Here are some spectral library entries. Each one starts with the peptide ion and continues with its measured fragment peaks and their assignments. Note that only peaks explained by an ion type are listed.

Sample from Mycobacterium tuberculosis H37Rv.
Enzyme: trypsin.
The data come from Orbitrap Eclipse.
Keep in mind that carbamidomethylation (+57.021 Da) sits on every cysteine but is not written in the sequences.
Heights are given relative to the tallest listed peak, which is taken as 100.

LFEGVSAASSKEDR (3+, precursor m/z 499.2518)
120.08 84 imm. F
129.10 18 internal GV-CO
131.08 5 internal SA-CO
141.07 5 internal SA-H2O
157.10 4 internal GV
159.08 8 internal SA
169.06 8 internal EG-H2O
175.12 31 y1
187.07 15 internal EG
212.10 6 internal SAA-H2O
226.12 5 internal GVS-H2O
230.11 5 internal SAA
233.17 87 a2
244.13 4 internal GVS
249.12 18 internal FE-CO
261.16 27 b2
268.13 7 internal EGV-H2O
277.12 14 internal FE
286.14 6 internal EGV
290.15 20 y2
334.14 15 internal FEG
361.18 7 y6(2+)
396.70 15 y7(2+)
419.19 8 y3
432.22 13 y8(2+)
466.72 5 y9-H2O(2+)
475.73 46 y9(2+)
525.27 10 y10(2+)
547.28 9 y4
553.78 24 y11(2+)
609.29 18 y12-H2O(2+)
618.30 28 y12(2+)
634.32 25 y5
691.84 7 y13(2+)
704.33 4 y6-NH3
721.35 64 y6
792.39 66 y7
863.42 38 y8
932.44 9 y9-H2O
950.46 100 y9
1106.54 15 y11
Assignment confidence: 99%

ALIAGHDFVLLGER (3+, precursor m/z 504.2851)
110.07 34 imm. H
120.08 80 imm. F
157.13 67 a2
158.09 16 y1-NH3
175.12 100 y1
185.13 23 b2
287.14 15 y2-NH3
361.19 54 y3
474.27 37 y4
543.29 37 y9(2+)
571.80 23 y10(2+)
587.36 62 y5
607.33 39 y11(2+)
663.87 51 y12(2+)
686.43 16 y6
833.50 44 y7
924.49 21 b9
948.52 48 y8
Assignment confidence: 99%

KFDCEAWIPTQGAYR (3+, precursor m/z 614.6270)
120.08 8 imm. F
136.08 100 imm. Y
159.09 10 imm. W
175.12 19 y1
396.70 9 y7(2+)
466.24 8 y4
577.27 6 y5-NH3
594.30 8 y5
695.35 9 y6
751.30 7 b6
774.39 7 y7-H2O
792.40 44 y7
937.39 17 b7
1050.47 4 b8
Assignment confidence: 99%